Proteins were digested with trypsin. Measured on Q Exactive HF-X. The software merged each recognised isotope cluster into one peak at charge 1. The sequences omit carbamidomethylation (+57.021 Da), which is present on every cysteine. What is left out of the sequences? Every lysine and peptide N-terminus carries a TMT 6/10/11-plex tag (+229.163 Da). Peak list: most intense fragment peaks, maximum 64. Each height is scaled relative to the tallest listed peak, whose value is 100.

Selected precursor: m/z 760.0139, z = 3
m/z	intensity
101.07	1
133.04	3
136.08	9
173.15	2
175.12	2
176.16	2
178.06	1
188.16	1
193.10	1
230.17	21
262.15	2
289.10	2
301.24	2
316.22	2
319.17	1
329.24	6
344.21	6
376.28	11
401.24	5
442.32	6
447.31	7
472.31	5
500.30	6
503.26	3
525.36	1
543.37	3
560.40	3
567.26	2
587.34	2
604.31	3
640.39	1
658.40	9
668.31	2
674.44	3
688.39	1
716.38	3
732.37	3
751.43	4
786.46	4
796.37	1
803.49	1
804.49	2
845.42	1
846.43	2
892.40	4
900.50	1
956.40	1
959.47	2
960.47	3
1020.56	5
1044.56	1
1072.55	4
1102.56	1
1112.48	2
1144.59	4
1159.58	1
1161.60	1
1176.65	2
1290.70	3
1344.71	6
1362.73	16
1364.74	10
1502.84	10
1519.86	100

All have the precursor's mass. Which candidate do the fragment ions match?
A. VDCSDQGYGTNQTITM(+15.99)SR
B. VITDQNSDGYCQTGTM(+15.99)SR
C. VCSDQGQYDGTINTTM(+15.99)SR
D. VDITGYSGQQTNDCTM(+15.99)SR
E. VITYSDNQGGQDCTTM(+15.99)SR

Answer: B, VITDQNSDGYCQTGTM(+15.99)SR.

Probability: 99%
What each peak is: [(175.12, "y1"), (262.15, "y2"), (567.26, "y5"), (668.31, "y6"), (796.37, "y7"), (956.40, "y8"), (329.24, "b1"), (442.32, "b2"), (543.37, "b3"), (658.40, "b4"), (786.46, "b5"), (900.50, "b6"), (1102.56, "b8"), (1159.58, "b9"), (503.26, "y5-64"), (604.31, "y6-64"), (732.37, "y7-64"), (892.40, "y8-64"), (1112.48, "y10-64"), (525.36, "b3-18"), (640.39, "b4-18"), (301.24, "a1"), (101.07, "Imm-Q"), (133.04, "Imm-C(cam)"), (136.08, "Imm-Y"), (230.17, "intact tag")]